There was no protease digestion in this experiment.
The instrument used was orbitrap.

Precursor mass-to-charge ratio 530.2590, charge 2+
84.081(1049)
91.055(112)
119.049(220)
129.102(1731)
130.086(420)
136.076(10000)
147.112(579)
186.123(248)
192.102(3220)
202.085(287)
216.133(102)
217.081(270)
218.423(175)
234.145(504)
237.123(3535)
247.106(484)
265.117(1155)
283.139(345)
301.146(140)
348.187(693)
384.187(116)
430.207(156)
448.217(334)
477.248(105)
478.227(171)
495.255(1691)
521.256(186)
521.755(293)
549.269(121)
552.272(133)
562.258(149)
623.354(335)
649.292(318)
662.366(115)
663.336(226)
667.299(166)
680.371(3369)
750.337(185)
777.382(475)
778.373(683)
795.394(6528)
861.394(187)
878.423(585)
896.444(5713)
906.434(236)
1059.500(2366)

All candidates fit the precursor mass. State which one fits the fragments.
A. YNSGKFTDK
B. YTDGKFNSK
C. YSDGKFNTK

Best fit: B
Matched b and y ions: 3 for A, 9 for B and 2 for C.

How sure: very strong, 99%
Fragment annotation: {"y1": 147.112, "y2": 234.145, "y3": 348.187, "y4": 495.255, "y5": 623.354, "y6": 680.371, "y7": 795.394, "y8": 896.444, "b2": 265.117, "y1-H2O": 129.102, "y1-NH3": 130.086, "y2-H2O": 216.133, "y4-H2O": 477.248, "y4-NH3": 478.227, "y6-H2O": 662.366, "y7-H2O": 777.382, "y7-NH3": 778.373, "b2-H2O": 247.106, "a2": 237.123, "precursor-H2O^2": 521.256, "precursor": 1059.500, "internal-GK": 186.123, "internal-TD": 217.081, "internal-DGKF": 448.217, "immonium K-NH3": 84.081, "immonium Y": 136.076}